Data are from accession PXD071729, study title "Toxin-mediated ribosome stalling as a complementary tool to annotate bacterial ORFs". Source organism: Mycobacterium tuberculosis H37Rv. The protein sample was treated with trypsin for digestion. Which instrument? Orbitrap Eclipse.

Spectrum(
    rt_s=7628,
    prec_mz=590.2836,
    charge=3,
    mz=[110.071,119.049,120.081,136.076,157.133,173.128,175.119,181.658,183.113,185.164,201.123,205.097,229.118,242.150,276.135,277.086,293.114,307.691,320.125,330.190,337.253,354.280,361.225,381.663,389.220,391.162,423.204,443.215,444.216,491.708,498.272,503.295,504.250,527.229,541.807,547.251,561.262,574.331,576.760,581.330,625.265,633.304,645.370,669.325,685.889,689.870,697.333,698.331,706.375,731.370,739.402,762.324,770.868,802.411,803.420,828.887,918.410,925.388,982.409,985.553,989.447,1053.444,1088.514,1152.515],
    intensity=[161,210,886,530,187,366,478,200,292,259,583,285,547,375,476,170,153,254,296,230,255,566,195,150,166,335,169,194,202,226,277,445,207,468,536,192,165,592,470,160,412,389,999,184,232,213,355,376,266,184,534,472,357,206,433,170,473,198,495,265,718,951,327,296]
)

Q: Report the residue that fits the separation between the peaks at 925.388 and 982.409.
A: With a residue mass of 57.021, glycine (G) matches the gap of 57.021.

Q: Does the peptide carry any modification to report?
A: Yes. The peptide carries the following: oxidation on M14.

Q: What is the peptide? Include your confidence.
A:
* IDFGALVAGYHSDM[+15.9949]TR | secure

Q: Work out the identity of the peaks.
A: 110.071: H immonium, 120.081: F immonium, 136.076: Y immonium, 175.119: y1, 201.123: a2, 229.118: b2, 242.150: GAL internal, 276.135: FGA internal, 320.125: DFG internal, 381.663: y6++, 389.220: FGAL internal, 391.162: DFGA internal, 423.204: y3, 491.708: y8++, 504.250: b5, 527.229: y9++, 561.262: y5-CH4SO, 576.760: y10++, 625.265: y5, 633.304: y11++, 697.333: y13++, 762.324: y6, 770.868: y14++, 918.410: y8-CH4SO, 925.388: y7, 982.409: y8, 989.447: y9-CH4SO, 1053.444: y9, 1088.514: y10-CH4SO, 1152.515: y10

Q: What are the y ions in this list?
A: y1, y3, y5, y6, y7, y8, y9, y10, y11, y13 and y14.

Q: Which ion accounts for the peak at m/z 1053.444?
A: m/z 1053.444, ion y9, the last 9 residues (AGYHSDMTR), charge 1+.

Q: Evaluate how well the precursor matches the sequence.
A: The calculated value is m/z 590.2823, and the resulting error is +2.2 ppm.